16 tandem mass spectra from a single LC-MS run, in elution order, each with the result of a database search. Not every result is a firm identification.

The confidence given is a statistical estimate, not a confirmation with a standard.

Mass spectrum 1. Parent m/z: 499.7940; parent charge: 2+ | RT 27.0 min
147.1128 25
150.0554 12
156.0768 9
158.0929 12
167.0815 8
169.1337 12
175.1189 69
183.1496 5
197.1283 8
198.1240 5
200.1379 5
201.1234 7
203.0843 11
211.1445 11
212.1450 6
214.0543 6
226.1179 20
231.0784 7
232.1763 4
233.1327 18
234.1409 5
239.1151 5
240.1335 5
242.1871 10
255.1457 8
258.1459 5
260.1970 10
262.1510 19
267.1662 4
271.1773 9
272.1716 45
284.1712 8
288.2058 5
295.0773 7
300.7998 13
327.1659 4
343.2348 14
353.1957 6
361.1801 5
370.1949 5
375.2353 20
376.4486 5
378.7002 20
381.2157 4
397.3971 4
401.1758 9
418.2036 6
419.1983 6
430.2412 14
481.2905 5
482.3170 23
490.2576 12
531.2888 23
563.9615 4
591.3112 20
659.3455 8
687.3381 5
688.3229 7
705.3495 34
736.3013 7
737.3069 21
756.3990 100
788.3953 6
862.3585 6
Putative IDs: {"IKPQTPASR selected as M+1": 0.99}
Formula: C43H76N14O13; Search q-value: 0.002; Observed mass: 997.573 Da (M+1 peak)
What each peak is: 158.0929 (y1-NH3), 175.1189 (y1), 242.1871 (b2), 262.1510 (y2), 327.1659 (internal PQT), 378.7002 (y7++), 430.2412 (y4), 531.2888 (y5), 659.3455 (y6), 756.3990 (y7)

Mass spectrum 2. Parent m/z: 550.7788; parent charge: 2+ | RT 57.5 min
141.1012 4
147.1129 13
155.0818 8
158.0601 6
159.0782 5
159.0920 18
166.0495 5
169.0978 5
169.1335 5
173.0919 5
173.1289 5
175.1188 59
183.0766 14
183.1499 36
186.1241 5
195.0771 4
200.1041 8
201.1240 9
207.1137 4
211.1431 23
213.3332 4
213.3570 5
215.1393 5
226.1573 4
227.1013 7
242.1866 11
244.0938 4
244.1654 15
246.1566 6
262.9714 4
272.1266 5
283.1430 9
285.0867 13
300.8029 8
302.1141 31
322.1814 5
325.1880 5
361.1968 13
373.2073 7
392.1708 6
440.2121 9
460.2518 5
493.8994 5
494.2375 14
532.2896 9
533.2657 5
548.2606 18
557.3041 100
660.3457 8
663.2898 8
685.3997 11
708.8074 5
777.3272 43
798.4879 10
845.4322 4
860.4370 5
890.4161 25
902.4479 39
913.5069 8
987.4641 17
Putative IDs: {"IPLNN(deam)GVGC(cam)R": 0.98}
Formula: C45H77N15O15S; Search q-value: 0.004; Observed mass: 1099.543 Da
What each peak is: 175.1188 (y1), 183.1499 (a2), 211.1431 (b2), 325.1880 (internal PLN), 392.1708 (y3), 440.2121 (internal PLNN(deam)), 494.2375 (y9++), 548.2606 (y5), 663.2898 (y6), 777.3272 (y7), 890.4161 (y8), 987.4641 (y9)

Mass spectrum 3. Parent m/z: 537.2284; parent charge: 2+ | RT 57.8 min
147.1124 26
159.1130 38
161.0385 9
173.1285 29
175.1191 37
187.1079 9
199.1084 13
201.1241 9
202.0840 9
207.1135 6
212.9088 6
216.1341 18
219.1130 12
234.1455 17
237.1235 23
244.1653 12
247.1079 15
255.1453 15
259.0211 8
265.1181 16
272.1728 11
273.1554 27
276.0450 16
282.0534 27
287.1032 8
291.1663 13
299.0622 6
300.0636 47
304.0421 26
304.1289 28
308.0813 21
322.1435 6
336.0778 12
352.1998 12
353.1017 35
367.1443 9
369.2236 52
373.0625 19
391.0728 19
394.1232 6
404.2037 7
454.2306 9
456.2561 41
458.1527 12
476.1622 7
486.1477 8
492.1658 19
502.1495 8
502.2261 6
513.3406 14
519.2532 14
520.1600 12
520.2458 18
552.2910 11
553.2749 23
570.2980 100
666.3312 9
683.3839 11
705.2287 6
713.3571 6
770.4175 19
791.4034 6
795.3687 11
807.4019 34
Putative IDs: no confident match
Observed mass: 1072.442 Da

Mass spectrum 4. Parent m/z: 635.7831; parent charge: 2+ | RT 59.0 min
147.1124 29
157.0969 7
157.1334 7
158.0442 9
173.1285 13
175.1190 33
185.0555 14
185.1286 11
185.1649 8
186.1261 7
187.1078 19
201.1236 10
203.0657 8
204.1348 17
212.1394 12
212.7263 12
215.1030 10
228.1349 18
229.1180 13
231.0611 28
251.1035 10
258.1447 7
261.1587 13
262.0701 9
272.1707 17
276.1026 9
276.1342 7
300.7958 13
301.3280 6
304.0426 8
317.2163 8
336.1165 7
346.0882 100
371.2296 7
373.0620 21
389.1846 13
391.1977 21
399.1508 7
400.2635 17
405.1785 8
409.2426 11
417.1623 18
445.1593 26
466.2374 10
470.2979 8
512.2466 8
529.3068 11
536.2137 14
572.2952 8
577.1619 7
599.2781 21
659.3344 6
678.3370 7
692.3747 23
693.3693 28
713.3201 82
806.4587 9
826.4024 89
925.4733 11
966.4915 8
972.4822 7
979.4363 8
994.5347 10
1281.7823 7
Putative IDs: {"N(deam)DDVINSSSYR": 0.98}
Formula: C51H79N15O23; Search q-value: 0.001; Protein's organism: Rattus norvegicus; Observed mass: 1269.552 Da
What each peak is: 175.1190 (y1), 203.0657 (a2), 231.0611 (b2), 346.0882 (b3), 417.1623 (a4), 445.1593 (b4), 512.2466 (y4), 599.2781 (y5), 713.3201 (y6), 826.4024 (y7), 925.4733 (y8)

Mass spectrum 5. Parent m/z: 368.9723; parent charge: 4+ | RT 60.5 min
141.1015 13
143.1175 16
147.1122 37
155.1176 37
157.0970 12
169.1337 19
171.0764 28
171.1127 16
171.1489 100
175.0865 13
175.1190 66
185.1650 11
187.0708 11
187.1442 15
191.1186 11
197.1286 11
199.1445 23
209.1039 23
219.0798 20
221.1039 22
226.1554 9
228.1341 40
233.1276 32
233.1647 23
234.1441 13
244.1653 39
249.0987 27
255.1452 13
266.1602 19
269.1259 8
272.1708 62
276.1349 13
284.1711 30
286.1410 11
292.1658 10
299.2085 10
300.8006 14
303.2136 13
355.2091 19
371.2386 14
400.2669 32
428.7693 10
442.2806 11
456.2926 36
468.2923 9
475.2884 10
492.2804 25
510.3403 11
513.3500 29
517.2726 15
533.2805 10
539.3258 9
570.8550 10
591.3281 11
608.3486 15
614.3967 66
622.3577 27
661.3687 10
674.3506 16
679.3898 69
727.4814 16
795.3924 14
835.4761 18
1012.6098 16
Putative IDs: {"APYKGEVITLKPR selected as M+1": 0.99}
Formula: C68H114N18O18; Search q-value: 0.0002; Protein's organism: Rattus norvegicus; Observed mass: 1471.860 Da (M+1 peak)
What each peak is: 141.1015 (a2), 175.1190 (y1), 255.1452 (y2-NH3), 272.1708 (y2), 286.1410 (internal GEV), 400.2669 (y3), 513.3500 (y4), 517.2726 (b5), 570.8550 (y10++), 614.3967 (y5), 674.3506 (internal PYKGEV), 727.4814 (y6), 1012.6098 (y9)

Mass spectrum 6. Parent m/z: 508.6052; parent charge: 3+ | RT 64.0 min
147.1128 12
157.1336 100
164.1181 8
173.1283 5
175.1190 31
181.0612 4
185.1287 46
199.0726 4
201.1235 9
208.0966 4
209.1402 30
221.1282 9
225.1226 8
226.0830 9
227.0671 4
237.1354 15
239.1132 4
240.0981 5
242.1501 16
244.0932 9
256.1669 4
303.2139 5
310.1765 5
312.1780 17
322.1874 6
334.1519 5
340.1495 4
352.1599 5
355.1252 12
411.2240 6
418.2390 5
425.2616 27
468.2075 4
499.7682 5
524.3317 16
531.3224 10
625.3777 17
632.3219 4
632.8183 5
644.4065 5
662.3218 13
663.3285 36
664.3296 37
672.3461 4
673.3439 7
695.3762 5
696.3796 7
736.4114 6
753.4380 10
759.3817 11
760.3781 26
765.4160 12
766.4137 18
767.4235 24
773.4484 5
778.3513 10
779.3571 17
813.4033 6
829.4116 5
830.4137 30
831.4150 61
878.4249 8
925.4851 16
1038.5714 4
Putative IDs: {"LQQDLGDQTVLHR selected as M+1": 0.99}
Formula: C64H107N21O22; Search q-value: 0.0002; Protein's organism: Rattus norvegicus; Observed mass: 1522.794 Da (M+1 peak)
What each peak is: 175.1190 (y1), 225.1226 (b2-NH3), 242.1501 (b2), 312.1780 (y2), 425.2616 (y3), 468.2075 (b4-NH3), 524.3317 (y4), 625.3777 (y5), 632.3219 (y11-H2O++), 632.8183 (y11-NH3++), 736.4114 (y6-NH3), 753.4380 (y6), 925.4851 (y8), 1038.5714 (y9)

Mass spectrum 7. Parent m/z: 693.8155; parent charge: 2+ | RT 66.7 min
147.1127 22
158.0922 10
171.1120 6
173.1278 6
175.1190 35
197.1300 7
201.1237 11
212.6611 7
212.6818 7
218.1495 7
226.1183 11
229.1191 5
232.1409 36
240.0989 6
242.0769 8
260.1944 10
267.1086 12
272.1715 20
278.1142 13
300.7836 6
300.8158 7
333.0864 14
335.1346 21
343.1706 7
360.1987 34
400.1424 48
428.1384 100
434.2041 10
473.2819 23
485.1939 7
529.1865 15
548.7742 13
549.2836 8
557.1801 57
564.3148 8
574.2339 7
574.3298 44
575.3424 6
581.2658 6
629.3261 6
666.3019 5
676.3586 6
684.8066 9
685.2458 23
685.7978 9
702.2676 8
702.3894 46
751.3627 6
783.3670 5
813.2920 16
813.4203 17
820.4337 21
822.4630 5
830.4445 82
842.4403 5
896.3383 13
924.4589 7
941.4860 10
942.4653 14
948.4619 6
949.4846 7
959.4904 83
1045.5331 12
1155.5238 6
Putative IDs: {"C(pyrocam)FHEQQTLQGR": 0.75}
Observed mass: 1385.616 Da
What each peak is: 158.0922 (y1-NH3), 175.1190 (y1), 232.1409 (y2), 267.1086 (internal HE), 343.1706 (y3-NH3), 360.1987 (y3), 400.1424 (a3), 428.1384 (b3), 473.2819 (y4), 529.1865 (a4), 548.7742 (y9++), 557.1801 (b4), 574.3298 (y5), 684.8066 (precursor-H2O++), 685.2458 (b5), 702.3894 (y6), 813.2920 (b6), 813.4203 (y7-NH3), 830.4445 (y7), 896.3383 (b7-H2O), 941.4860 (y8-H2O), 942.4653 (y8-NH3), 959.4904 (y8)

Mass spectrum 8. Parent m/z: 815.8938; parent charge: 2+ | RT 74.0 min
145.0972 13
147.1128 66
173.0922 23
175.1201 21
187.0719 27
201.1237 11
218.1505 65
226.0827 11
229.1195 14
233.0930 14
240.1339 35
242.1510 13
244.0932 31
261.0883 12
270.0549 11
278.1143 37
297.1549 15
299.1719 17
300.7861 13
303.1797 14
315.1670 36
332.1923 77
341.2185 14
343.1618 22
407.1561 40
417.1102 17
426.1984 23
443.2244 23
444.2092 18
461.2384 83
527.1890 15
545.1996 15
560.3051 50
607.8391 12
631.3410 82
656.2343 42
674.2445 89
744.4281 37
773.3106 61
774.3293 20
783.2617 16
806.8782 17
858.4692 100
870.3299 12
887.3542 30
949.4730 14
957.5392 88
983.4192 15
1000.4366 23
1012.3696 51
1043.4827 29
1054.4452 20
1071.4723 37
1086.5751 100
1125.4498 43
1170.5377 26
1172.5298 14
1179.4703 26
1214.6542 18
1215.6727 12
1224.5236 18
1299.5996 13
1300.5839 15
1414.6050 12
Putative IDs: {"C(pyrocam)SGEKEVNLAVENAK": 0.70}
Observed mass: 1629.773 Da
What each peak is: 147.1128 (y1), 187.0719 (internal GE), 201.1237 (y2-NH3), 218.1505 (y2), 226.0827 (internal EN-H2O), 229.1195 (internal EV), 244.0932 (internal EN), 270.0549 (b3-H2O), 299.1719 (internal NLA), 315.1670 (y3-NH3), 332.1923 (y3), 343.1618 (internal EVN), 417.1102 (b4), 443.2244 (y4-H2O), 444.2092 (y4-NH3), 461.2384 (y4), 527.1890 (b5-H2O), 545.1996 (b5), 560.3051 (y5), 607.8391 (y11++), 631.3410 (y6), 656.2343 (b6-H2O), 674.2445 (b6), 744.4281 (y7), 773.3106 (b7), 806.8782 (precursor-H2O++), 858.4692 (y8), 870.3299 (b8-NH3), 887.3542 (b8), 957.5392 (y9), 983.4192 (b9-NH3), 1000.4366 (b9), 1043.4827 (a10), 1054.4452 (b10-NH3), 1071.4723 (b10), 1086.5751 (y10), 1170.5377 (b11), 1214.6542 (y11), 1299.5996 (b12)

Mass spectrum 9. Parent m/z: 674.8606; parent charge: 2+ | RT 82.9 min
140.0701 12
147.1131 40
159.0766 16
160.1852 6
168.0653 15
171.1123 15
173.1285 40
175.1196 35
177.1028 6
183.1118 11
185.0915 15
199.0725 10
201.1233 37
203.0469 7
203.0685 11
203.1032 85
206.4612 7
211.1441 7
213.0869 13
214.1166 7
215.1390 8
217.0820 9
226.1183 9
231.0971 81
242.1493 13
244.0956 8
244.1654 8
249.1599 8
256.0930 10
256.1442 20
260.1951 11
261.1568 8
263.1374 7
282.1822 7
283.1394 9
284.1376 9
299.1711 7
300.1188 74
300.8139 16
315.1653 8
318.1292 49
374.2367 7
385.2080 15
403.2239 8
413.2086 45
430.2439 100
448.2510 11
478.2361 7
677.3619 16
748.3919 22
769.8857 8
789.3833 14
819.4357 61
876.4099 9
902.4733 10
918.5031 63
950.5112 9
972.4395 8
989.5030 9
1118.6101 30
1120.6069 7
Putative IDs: {"TESIVAATQW(ox)VK": 0.70}
Observed mass: 1347.707 Da
What each peak is: 147.1131 (y1), 171.1123 (internal VA), 173.1285 (internal SI-CO), 183.1118 (internal SI-H2O), 199.0725 (internal ES-H2O), 201.1233 (internal SI), 203.1032 (a2), 213.0869 (b2-H2O), 217.0820 (internal ES), 231.0971 (b2), 242.1493 (internal VAA), 300.1188 (b3-H2O), 318.1292 (b3), 430.2439 (y3-H2O), 448.2510 (y3), 677.3619 (y5), 748.3919 (y6), 819.4357 (y7), 918.5031 (y8), 1118.6101 (y10)

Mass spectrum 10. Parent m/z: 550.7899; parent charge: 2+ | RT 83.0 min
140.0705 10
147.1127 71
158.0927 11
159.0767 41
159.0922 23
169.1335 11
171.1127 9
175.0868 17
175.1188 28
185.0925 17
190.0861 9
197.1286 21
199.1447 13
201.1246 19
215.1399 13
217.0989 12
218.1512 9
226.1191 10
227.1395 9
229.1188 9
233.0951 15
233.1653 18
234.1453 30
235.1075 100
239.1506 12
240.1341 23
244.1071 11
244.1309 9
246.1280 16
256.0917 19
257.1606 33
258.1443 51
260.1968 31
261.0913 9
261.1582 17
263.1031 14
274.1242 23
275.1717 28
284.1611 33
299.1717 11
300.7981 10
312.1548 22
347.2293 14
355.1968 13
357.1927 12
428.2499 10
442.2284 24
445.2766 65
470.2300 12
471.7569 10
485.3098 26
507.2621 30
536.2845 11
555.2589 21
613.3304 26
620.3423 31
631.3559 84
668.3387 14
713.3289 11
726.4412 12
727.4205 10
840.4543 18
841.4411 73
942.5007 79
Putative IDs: {"SAD(-h2o)TLWGIQK": 0.80, "SADT(-h2o)LWGIQK": 0.10}
Same sequence; the site is what is uncertain.
Observed mass: 1099.565 Da
What each peak is, assuming the first: 147.1127 (y1), 159.0767 (b2), 159.0922 (immonium W), 256.0917 (b3), 257.1606 (y2-H2O), 258.1443 (y2-NH3), 275.1717 (y2), 299.1717 (internal GIQ), 312.1548 (internal D(-h2o)TL), 357.1927 (internal LWG), 428.2499 (y4-NH3), 442.2284 (a5), 445.2766 (y4), 470.2300 (b5), 471.7569 (y8++), 631.3559 (y5), 713.3289 (b7), 727.4205 (y6-NH3), 942.5007 (y8)

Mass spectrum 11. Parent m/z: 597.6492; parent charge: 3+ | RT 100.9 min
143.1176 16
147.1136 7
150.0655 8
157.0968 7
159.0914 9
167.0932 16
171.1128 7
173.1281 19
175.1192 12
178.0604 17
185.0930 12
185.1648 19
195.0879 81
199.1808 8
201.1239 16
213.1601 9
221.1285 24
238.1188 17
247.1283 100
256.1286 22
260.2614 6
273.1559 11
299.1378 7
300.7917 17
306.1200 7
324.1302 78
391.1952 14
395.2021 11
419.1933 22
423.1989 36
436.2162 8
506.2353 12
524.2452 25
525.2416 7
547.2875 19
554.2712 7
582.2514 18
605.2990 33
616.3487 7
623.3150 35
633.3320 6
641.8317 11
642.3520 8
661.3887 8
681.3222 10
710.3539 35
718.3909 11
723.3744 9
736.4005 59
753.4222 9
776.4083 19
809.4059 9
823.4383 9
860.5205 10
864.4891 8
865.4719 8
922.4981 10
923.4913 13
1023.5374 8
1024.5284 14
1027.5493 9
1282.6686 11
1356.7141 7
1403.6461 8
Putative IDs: {"GHEVTVLKPSAYYVLD": 0.99}
Formula: C83H127N19O25; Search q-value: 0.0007; Observed mass: 1789.926 Da
What each peak is: 157.0968 (internal PS-CO), 167.0932 (a2), 173.1281 (internal VT-CO), 185.0930 (internal PS), 185.1648 (internal VL-CO), 195.0879 (b2), 201.1239 (internal VT), 213.1601 (internal VL), 238.1188 (internal PSA-H2O), 247.1283 (y2), 256.1286 (internal PSA), 306.1200 (b3-H2O), 324.1302 (b3), 395.2021 (a4), 419.1933 (internal PSAY), 423.1989 (b4), 506.2353 (b5-H2O), 524.2452 (b5), 582.2514 (internal PSAYY), 605.2990 (b6-H2O), 623.3150 (b6), 633.3320 (b12-NH3++), 681.3222 (internal PSAYYV), 718.3909 (b7-H2O), 723.3744 (b13++), 736.4005 (b7), 864.4891 (b8), 1282.6686 (b12)

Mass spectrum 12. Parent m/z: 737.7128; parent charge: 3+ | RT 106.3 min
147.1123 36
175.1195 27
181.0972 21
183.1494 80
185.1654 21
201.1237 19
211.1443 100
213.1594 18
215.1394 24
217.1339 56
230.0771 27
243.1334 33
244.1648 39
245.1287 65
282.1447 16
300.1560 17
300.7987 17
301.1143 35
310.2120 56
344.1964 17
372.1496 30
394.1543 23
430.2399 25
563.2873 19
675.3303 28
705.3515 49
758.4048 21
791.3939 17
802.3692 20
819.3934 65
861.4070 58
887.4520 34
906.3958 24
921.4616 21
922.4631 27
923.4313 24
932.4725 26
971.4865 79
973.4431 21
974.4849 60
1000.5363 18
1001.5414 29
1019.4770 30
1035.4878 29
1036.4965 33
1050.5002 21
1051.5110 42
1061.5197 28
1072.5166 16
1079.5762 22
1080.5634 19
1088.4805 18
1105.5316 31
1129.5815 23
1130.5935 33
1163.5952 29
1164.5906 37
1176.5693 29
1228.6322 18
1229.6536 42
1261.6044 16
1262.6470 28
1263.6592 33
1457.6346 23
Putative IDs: {"QGSLHVGDEILEINGTDVTGR selected as M+1": 0.90}
Formula: C92H152N28O35; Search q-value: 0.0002; Protein's organism: Rattus norvegicus; Observed mass: 2210.117 Da (M+1 peak)
What each peak is: 175.1195 (y1), 245.1287 (a3), 705.3515 (y7), 802.3692 (y8-NH3), 819.3934 (y8), 906.3958 (b9-NH3), 923.4313 (b9), 932.4725 (y9), 1019.4770 (b10-NH3), 1036.4965 (b10), 1061.5197 (y10), 1261.6044 (b12-NH3)

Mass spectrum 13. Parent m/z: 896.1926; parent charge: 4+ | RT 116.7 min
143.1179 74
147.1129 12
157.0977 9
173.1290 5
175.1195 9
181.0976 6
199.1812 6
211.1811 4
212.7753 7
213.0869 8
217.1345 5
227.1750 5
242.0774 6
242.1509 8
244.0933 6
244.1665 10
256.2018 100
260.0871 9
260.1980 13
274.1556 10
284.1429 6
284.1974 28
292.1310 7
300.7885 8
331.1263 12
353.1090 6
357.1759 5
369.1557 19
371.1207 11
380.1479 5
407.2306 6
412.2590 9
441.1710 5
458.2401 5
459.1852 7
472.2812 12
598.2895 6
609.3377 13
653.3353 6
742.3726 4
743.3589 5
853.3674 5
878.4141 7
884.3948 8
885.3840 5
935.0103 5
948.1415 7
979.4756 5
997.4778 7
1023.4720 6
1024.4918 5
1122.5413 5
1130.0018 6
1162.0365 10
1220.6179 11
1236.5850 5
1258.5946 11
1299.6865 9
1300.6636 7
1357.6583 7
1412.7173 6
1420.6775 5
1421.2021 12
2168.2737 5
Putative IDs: {"(cam)-LLQDSGAPDGTLNIIHGQHEAVNFIC(cam)DHPDIK": 0.35}
Observed mass: 3580.741 Da
What each peak is: 143.1179 (a1), 147.1129 (y1), 199.1812 (internal II-CO), 213.0869 (internal PD), 227.1750 (internal II), 242.0774 (internal DSG-H2O), 242.1509 (internal LQ), 244.0933 (internal QD), 256.2018 (a2), 260.0871 (internal DSG), 260.1980 (y2), 284.1974 (b2), 331.1263 (internal QDS), 357.1759 (internal LQD), 412.2590 (b3), 472.2812 (y4), 609.3377 (y5), 653.3353 (b6-H2O), 742.3726 (b7), 884.3948 (y7), 979.4756 (y8-H2O), 997.4778 (y8), 1258.5946 (y10), 1357.6583 (y11), 1420.6775 (y25++), 1421.2021 (b26-NH3++)

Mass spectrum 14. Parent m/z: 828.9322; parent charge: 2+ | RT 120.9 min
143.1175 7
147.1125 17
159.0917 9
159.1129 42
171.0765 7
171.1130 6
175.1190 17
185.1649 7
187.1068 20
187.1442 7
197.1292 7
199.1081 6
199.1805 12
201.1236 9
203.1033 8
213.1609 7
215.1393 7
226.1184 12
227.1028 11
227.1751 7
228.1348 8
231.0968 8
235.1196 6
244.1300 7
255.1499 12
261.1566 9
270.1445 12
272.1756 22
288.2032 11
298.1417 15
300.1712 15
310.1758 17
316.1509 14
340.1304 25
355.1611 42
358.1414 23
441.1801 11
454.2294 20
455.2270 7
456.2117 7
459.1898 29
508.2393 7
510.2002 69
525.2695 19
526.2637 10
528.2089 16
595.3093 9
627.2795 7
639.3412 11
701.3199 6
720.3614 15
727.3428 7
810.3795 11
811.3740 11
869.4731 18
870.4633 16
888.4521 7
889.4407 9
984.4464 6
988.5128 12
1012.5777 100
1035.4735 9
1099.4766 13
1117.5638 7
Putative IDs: {"C(pyrocam)TLTSVPQTQALLNK": 0.40}
Observed mass: 1655.850 Da
What each peak is: 147.1125 (y1), 244.1300 (y2-NH3), 261.1566 (y2), 340.1304 (b3-H2O), 358.1414 (b3), 441.1801 (b4-H2O), 455.2270 (internal PQTQ), 459.1898 (b4), 526.2637 (internal PQTQA), 528.2089 (b5-H2O), 627.2795 (b6-H2O), 639.3412 (internal PQTQAL), 1012.5777 (y9)

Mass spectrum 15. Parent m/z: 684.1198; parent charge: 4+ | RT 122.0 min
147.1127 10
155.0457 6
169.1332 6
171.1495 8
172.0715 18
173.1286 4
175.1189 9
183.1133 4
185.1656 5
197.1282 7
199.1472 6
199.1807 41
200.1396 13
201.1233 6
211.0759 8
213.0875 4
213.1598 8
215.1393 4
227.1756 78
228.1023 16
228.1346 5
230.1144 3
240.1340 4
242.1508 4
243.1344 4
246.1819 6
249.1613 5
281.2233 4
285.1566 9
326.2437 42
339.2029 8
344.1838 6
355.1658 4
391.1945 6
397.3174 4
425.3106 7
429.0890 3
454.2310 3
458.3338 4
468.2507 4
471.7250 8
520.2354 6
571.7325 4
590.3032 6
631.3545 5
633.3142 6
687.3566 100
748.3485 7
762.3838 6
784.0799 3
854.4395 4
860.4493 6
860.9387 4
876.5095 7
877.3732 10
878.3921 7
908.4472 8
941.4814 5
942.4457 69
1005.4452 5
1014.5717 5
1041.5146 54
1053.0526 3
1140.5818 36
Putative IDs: {"GNLVIRPYTPVSSDDDKGFVDLVVK": 0.90}
Formula: C123H197N31O39; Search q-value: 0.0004; Protein's organism: Rattus norvegicus; Observed mass: 2732.450 Da
What each peak is: 147.1127 (y1), 155.0457 (b2-NH3), 172.0715 (b2), 173.1286 (y3++), 246.1819 (y2), 285.1566 (b3), 458.3338 (y4), 762.3838 (y14++), 784.0799 (y21+++), 860.4493 (y16++), 876.5095 (y8), 1014.5717 (b9)

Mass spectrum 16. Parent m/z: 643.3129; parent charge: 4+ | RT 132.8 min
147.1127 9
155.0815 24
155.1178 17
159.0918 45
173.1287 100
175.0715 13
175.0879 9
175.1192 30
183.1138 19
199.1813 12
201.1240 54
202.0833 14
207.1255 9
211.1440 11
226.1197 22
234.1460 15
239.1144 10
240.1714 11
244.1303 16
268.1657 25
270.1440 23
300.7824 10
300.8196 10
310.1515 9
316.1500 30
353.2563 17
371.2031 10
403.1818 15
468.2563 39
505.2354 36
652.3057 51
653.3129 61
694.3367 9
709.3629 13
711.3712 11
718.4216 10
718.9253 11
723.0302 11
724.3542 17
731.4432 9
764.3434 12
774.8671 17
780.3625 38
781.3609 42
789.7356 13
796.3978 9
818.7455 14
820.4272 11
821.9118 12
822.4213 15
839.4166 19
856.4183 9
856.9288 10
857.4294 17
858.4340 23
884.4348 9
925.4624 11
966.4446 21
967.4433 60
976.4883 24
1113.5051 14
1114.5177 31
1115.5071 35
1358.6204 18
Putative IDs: {"GPLINSEFYTGWLDHWGQPHSK selected as M+1": 0.99}
Formula: C120H165N31O33; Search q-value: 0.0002; Protein's organism: Rattus norvegicus; Observed mass: 2569.222 Da (M+1 peak)
What each peak is: 147.1127 (y1), 155.0815 (b2), 159.0918 (immonium W), 226.1197 (y4-NH3++), 234.1460 (y2), 240.1714 (a3), 268.1657 (b3), 371.2031 (y3), 468.2563 (y4), 694.3367 (b7-NH3), 711.3712 (b7), 724.3542 (y12++), 774.8671 (y13++), 839.4166 (y7), 858.4340 (b8), 976.4883 (y8)

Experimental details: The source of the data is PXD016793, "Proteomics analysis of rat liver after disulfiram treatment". The sample is from Rattus norvegicus. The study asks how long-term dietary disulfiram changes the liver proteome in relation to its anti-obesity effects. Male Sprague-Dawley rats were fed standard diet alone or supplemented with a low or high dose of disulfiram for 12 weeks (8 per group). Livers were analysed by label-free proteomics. Experimental condition: strain: Sprague-Dawley; material: liver; treatment: none (standard diet alone); dose: 0 mg/kg body weight; medium: standard diet; time: 12 weeks. The digest was prepared with trypsin. How were the spectra acquired? On Q Exactive, using HCD.